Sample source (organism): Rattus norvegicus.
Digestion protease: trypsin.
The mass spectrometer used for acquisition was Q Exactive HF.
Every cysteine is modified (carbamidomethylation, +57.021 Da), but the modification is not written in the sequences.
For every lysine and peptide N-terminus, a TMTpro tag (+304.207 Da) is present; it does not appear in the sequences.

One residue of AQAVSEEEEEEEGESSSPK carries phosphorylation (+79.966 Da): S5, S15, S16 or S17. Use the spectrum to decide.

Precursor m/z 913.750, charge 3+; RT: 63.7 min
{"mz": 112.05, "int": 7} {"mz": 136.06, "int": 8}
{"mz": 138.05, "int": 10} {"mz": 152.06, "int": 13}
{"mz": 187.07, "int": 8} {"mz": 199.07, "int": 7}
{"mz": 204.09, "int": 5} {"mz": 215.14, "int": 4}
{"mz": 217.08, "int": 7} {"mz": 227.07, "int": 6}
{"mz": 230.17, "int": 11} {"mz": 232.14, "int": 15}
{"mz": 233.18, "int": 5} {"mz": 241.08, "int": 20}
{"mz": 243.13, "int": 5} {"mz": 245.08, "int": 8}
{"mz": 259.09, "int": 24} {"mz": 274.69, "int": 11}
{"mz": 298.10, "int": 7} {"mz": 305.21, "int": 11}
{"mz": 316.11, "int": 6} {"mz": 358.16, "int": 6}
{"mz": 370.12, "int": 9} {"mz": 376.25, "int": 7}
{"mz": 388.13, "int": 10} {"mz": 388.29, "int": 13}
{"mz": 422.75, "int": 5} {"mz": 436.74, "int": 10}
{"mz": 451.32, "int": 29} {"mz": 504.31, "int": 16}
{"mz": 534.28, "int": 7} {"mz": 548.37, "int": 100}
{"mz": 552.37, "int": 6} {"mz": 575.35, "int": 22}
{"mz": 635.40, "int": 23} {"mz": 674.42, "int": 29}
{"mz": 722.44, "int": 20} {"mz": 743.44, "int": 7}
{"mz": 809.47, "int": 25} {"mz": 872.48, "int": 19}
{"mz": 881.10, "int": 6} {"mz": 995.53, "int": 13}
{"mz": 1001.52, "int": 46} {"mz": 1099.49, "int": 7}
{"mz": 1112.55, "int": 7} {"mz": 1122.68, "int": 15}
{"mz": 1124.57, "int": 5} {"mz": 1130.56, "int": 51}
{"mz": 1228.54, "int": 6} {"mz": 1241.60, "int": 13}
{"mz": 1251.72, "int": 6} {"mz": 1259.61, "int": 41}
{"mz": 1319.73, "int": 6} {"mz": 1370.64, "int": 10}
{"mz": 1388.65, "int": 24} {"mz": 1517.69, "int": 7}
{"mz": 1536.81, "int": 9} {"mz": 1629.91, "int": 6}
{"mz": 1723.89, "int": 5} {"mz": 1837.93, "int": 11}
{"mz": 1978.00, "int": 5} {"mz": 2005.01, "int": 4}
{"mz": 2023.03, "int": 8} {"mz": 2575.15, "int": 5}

The signal assigned to y5 at 809.47, y7 at 995.53 and b7 at 1099.49 is compatible with S5 and not with S15. Judged by y4 at 722.44, y5 at 809.47 and y7 at 995.53, the fit is to S5 and not to S16. Ion evidence (y3 at 635.40, y4 at 722.44 and y5 at 809.47) fits S5, not S17. S5 is the site: AQAVS(+79.97)EEEEEEEGESSSPK.

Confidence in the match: 99%
Assigned peaks:
- 187.07: internal-EG
- 199.07: internal-ES-H2O
- 217.08: internal-ES
- 241.08: internal-EE-H2O
- 259.09: internal-EE
- 274.69: y2²⁺
- 298.10: internal-EEG-H2O
- 305.21: cleaved tag
- 316.11: internal-EEG
- 370.12: internal-EEE-H2O
- 376.25: b1
- 388.13: internal-EEE
- 451.32: y1
- 504.31: b2
- 548.37: y2
- 575.35: b3
- 635.40: y3
- 674.42: b4
- 722.44: y4
- 743.44: b5-H3PO4
- 809.47: y5
- 872.48: b6-H3PO4
- 995.53: y7
- 1001.52: b7-H3PO4
- 1099.49: b7
- 1124.57: y8
- 1130.56: b8-H3PO4
- 1228.54: b8
- 1259.61: b9-H3PO4
- 1388.65: b10-H3PO4
- 1517.69: b11-H3PO4